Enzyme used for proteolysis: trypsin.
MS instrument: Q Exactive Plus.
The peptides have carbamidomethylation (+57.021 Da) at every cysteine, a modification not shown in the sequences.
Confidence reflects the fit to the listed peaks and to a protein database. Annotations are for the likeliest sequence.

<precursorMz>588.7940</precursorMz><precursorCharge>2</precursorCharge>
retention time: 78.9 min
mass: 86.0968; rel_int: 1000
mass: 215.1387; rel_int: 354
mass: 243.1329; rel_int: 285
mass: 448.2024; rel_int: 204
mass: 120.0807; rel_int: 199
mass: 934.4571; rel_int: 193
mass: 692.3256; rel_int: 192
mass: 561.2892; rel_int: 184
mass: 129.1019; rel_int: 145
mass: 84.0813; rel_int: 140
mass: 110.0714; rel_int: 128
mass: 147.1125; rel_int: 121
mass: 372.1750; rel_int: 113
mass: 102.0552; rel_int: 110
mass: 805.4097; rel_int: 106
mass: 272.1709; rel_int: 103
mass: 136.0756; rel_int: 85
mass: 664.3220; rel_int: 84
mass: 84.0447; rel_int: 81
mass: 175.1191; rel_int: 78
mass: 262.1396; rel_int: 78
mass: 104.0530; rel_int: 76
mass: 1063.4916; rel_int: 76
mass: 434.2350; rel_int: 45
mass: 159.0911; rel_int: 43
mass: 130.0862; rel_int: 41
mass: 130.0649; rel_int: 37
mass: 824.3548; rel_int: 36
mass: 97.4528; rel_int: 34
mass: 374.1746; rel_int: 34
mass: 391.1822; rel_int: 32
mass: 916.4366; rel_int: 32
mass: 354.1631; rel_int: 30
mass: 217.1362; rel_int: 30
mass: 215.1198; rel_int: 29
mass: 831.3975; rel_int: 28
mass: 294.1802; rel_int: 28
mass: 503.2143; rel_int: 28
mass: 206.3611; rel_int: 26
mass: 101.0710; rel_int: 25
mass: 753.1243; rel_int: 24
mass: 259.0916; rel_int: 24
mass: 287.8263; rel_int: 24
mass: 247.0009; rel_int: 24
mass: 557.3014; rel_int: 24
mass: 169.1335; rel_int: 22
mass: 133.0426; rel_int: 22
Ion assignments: y1 = 147.1125 | y2 = 262.1396 | y3 = 391.1822 | y4 = 448.2024 | y5 = 561.2892 | y6 = 692.3256 | y7 = 805.4097 | y8 = 934.4571 | y9 = 1063.4916 | b2 = 243.1329 | b3 = 372.1750 | y1-18 = 129.1019 | y1-17 = 130.0862 | y8-18 = 916.4366 | b3-18 = 354.1631 | a2 = 215.1387 | int. EE = 259.0916 | int. EIM = 374.1746 | int. EEIM = 503.2143 | immonium E-18 = 84.0447 | immonium K-17 = 84.0813 | immonium L/I = 86.0968 | immonium E = 102.0552 | immonium M = 104.0530
First choice: IEEIMIGEDK
Estimated confidence: firm, 99%
Chemical formula: C50H85N11O19S
Theoretical neutral mass: 1175.5744 Da
Precursor error: -0.8 ppm
Bond coverage: 9 of 9
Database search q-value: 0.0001
Taxon: Plasmodium berghei
Neutral mass: 1175.573 Da